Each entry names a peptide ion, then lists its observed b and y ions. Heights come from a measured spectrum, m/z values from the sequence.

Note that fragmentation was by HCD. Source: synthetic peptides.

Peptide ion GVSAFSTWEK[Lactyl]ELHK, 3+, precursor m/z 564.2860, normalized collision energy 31
[147.113] 35 y1
[157.097] 100 b2
[284.172] 33 y2
[363.711] 2 y5(2+)
[397.256] 17 y3
[462.235] 4 b5
[521.272] 10 y7(2+)
[526.298] 33 y4
[549.267] 1 b6
[571.796] 17 y8(2+)
[615.312] 42 y9(2+)
[688.846] 31 y10(2+)
[724.364] 7 y11(2+)
[726.414] 43 y5
[767.880] 40 y12(2+)
[817.415] 14 y13(2+)
[855.457] 46 y6
[1041.536] 46 y7
[1142.584] 25 y8
[1229.616] 29 y9
[1376.684] 3 y10

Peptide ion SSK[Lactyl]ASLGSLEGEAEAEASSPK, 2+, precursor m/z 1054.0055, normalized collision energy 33
[147.113] 8 y1
[244.166] 25 y2
[331.198] 23 y3
[375.187] 59 b3
[418.230] 11 y4
[446.225] 29 b4
[489.267] 34 y5
[533.257] 10 b5
[618.309] 12 y6
[689.346] 33 y7
[818.389] 13 y8
[889.426] 35 y9
[1010.490] 10 y20(2+)
[1018.469] 22 y10
[1075.490] 81 y11
[1204.533] 53 y12
[1317.617] 25 y13
[1404.649] 44 y14
[1461.670] 100 y15
[1574.754] 19 y16
[1661.786] 38 y17

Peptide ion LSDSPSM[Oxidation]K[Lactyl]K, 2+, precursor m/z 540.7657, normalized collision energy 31
[147.113] 44 y1
[201.123] 69 b2
[291.152] 2 y4(2+)
[316.150] 21 b3
[339.678] 37 y5(2+)
[347.229] 14 y2
[383.194] 8 y6(2+)
[403.182] 22 b4
[440.708] 1 y7(2+)
[484.224] 17 y8(2+)
[494.264] 12 y3
[581.296] 11 y4
[587.267] 1 b6
[678.349] 100 y5
[734.303] 1 b7
[765.381] 62 y6
[880.408] 86 y7
[967.440] 81 y8